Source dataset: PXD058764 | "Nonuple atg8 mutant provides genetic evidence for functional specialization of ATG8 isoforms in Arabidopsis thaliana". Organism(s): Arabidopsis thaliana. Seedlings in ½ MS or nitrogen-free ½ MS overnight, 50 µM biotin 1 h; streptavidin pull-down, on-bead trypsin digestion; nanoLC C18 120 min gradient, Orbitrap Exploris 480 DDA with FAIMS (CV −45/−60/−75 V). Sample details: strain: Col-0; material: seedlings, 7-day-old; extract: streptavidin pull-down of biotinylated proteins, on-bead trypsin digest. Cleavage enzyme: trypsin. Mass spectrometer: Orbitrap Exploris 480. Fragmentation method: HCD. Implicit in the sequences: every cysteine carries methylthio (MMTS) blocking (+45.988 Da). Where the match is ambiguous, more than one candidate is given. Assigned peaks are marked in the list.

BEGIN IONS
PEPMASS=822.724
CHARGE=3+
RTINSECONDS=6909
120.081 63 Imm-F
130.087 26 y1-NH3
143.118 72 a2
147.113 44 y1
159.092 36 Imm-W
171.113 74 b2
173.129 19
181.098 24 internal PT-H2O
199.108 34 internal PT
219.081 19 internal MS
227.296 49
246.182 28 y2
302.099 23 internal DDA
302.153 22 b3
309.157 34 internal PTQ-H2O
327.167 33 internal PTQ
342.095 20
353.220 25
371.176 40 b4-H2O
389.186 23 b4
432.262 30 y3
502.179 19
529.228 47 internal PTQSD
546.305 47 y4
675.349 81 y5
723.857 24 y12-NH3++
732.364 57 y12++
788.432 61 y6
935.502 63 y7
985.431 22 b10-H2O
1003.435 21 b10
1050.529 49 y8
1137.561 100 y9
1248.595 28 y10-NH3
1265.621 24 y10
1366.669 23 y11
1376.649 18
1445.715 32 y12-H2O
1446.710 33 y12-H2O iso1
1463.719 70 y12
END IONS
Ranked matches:
  GLMSIEDDAAPTQSDFIENWVK (confidence 0.99)
Theoretical neutral mass: 2465.1421 Da | Matched intensity: 90% | Cleavages seen: 15 of 21 | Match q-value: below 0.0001 | Neutral mass: 2465.150 Da